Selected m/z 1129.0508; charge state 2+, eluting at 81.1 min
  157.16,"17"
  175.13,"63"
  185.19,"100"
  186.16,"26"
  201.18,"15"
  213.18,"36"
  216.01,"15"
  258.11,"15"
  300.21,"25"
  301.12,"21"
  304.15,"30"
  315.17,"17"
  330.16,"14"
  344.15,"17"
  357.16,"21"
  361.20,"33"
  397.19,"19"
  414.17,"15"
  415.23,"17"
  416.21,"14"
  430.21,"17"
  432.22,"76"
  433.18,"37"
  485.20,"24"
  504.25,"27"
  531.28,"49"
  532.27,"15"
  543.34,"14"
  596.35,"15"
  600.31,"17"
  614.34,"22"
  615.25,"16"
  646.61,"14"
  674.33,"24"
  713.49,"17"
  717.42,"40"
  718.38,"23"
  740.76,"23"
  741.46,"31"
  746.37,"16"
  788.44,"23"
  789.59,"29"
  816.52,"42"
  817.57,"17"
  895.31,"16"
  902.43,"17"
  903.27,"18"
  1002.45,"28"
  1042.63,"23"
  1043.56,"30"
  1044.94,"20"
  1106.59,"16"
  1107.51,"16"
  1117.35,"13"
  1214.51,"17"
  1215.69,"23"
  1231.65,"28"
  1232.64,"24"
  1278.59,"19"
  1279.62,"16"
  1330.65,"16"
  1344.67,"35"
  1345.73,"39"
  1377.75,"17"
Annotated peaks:
175.13 → y1+ +R
304.15 → y2+ +E
504.25 → y4+ +AE
674.33 → y6+ +GL
816.52 → y8+ +AA
1002.45 → y10+ +AD
1231.65 → y12+ +ND
1344.67 → y13+ +L
185.19 → b2+ +AL
300.21 → b3+ +D
357.16 → b4+ +G
485.20 → b5+ +Q
614.34 → b6+ +E
415.23 → y3-H2O+
600.31 → y5-NH3+
1214.51 → y12-NH3+
596.35 → b6-H2O+
157.16 → a2+ or y1-H2O+
713.49 → b7+ or y14-H2O++
817.57 → y8+ iso1
1232.64 → y12+ iso1
First choice: ALDGQEVTVLNDADAAGLAEER
Probability correct: 99%
Next best: none in contention
Formula: C93H153N27O38
Calculated monoisotopic mass: 2256.0870 Da
Bond coverage: 13 of 21
Protein match: Polyphosphate glucokinase (MSMEG_2760, A0QW03)
Protein positions: 113-134
Organism: Mycolicibacterium smegmatis
Measured neutral mass: 2256.087 Da

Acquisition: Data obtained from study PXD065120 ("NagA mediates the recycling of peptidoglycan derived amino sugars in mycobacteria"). The sample material stems from Mycolicibacterium smegmatis. Cells grown in 7H9 to OD600 0.8, lysed by lysozyme, bead-beating and sonication; proteins run briefly on SDS-PAGE, in-gel trypsin digestion; nanoLC on Orbitrap Fusion, HCD, label-free. Peptides were produced with trypsin as the protease. Measurements were performed with Orbitrap Fusion as the instrument. Low-resolution MS/MS; allow 0.5 m/z on fragment masses.